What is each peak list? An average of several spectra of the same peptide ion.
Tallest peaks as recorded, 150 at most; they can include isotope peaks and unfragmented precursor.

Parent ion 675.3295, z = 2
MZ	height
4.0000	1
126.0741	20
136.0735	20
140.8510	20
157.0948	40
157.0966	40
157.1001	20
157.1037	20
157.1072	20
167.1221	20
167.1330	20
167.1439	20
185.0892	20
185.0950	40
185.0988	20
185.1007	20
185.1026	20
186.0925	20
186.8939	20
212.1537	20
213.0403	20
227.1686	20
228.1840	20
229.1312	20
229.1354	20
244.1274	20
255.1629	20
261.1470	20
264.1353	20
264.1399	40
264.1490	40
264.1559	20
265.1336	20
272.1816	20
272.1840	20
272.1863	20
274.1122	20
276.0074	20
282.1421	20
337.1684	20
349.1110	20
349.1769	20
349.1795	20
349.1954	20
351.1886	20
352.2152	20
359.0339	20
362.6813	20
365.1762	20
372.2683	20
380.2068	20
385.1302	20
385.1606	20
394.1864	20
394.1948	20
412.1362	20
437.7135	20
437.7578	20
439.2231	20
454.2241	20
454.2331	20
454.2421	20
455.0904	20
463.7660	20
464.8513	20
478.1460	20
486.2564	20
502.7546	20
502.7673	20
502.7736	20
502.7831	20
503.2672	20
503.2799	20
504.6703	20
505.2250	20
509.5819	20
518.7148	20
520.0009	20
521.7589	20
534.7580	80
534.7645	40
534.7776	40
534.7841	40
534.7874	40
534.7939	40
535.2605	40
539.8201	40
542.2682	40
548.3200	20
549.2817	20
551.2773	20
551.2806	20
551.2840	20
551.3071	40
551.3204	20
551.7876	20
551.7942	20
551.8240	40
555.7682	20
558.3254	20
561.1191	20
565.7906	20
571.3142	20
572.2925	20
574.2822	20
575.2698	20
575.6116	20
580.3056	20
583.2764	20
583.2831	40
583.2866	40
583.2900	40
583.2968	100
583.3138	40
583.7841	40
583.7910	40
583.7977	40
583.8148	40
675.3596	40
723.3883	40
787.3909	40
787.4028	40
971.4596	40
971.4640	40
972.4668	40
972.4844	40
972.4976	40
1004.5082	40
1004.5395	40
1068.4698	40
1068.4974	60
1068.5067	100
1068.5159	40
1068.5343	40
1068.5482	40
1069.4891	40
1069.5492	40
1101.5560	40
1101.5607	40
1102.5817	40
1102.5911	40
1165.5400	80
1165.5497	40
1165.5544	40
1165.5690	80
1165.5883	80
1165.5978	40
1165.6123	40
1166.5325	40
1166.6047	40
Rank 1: SPPPPSPSPSM[+15.9949]PR
Probability: 90%
PTMs: oxidation on M11; Elemental formula: C58H92N16O19S; Share of listed intensity explained: 17%; Order not shown by the fragments: S1-P2, P7-M11, P12-R13
Fragment matches:
mz,ion
157.10,a2
157.11,y1-H2O
185.09,b2
264.14,b3-H2O
272.18,y2
282.14,b3
394.19,y7^2
437.71,y8^2
502.75,y10-CH4SO^2
534.76,y10^2
551.28,y11-CH4SO^2
551.79,y11-CH4SO^2 13C
574.28,y11-H2O^2
583.29,y11^2
787.39,y7
971.46,y9
972.47,y9 13C
1004.51,y10-CH4SO
1068.52,y10
1101.56,y11-CH4SO
1102.58,y11-CH4SO 13C
1165.57,y11

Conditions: The sample is from Zea mays. MS2 fragmentation method: CID.